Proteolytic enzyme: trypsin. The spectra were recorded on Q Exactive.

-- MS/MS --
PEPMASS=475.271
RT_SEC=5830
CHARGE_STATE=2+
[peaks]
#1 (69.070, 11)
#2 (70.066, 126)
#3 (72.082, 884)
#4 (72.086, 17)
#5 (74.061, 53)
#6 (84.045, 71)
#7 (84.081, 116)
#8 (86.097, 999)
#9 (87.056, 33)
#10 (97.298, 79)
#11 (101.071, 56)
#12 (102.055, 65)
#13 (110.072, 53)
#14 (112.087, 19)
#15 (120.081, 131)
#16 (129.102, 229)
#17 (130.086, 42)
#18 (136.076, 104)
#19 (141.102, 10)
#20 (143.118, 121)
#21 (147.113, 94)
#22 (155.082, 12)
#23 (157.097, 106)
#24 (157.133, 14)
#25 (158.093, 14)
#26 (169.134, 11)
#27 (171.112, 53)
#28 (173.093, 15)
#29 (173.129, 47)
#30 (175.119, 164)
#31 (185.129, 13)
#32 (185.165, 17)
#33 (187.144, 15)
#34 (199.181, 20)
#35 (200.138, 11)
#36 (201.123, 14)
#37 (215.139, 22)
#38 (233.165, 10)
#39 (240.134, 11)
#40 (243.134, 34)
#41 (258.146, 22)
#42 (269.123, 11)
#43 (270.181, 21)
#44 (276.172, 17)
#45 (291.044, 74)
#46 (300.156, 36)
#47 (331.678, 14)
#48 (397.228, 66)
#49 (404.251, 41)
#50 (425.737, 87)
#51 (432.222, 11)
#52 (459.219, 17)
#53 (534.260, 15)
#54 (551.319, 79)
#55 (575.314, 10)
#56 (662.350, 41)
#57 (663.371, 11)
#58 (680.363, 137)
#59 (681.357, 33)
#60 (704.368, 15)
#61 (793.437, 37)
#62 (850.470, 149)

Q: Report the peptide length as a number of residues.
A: A total of 8 residues.

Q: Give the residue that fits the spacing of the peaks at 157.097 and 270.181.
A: Spacing 113.084 -> leucine or isoleucine (L/I), residue mass 113.084.

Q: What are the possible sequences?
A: VGIEFKEK, very strong, 99%

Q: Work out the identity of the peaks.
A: 72.082 immonium V, 84.045 immonium E-H2O, 84.081 immonium K-NH3, 86.097 immonium L/I, 102.055 immonium E, 120.081 immonium F, 129.102 a2, 130.086 y1-NH3, 143.118 GI-CO internal, 147.113 y1, 157.097 b2, 171.112 GI internal, 215.139 IE-CO internal, 243.134 IE internal, 258.146 y2-H2O, 270.181 b3, 276.172 FK internal, 300.156 GIE internal, 331.678 y5-H2O++, 397.228 y6++, 404.251 y3, 425.737 y7++, 534.260 EFKE internal, 551.319 y4, 662.350 y5-H2O, 680.363 y5, 850.470 y7